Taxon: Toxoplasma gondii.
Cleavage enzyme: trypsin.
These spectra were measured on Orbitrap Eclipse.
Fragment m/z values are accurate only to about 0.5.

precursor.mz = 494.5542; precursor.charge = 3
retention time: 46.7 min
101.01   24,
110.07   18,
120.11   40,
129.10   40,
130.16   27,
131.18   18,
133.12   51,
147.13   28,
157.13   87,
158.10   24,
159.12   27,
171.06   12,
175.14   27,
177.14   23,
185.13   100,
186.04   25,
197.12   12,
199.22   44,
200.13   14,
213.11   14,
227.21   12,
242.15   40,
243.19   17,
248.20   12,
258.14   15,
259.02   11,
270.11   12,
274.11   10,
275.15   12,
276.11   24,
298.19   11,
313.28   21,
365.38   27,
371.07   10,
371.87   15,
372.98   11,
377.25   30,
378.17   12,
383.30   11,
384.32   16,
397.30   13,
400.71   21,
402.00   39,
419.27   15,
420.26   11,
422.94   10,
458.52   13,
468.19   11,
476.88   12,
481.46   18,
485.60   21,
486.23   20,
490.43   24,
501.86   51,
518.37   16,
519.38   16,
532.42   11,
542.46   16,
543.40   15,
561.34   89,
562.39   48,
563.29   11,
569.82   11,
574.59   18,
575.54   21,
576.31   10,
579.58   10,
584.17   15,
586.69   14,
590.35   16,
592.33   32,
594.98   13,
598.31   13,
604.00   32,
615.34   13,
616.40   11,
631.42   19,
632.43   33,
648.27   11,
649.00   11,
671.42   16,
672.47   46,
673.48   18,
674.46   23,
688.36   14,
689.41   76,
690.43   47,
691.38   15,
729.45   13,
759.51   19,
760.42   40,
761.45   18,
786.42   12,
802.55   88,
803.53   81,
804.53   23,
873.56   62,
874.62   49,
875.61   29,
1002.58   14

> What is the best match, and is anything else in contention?
  DC(cam)GFSDAHGFLQK, 99%

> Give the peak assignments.
110.07 (imm. H); 120.11 (imm. F); 129.10 (y(1)-H2O+); 147.13 (y(1)+); 258.14 (b(2)-H2O+ or y(2)-NH3+); 275.15 (y(2)+); 276.11 (b(2)+); 365.38 (y(6)++); 377.25 (b(7)++); 400.71 (y(7)++); 458.52 (y(8)++); 501.86 (y(9)++); 575.54 (y(10)++); 592.33 (y(5)+); 604.00 (y(11)++); 729.45 (y(6)+); 1002.58 (y(9)+)

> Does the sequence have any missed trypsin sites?
No missed sites.

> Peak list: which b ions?
b2 and b7.

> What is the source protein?
E3 UFM1-protein ligase 1-like N-terminal domain-containing protein (TGME49_222360, S8GU11), residues 262 to 274.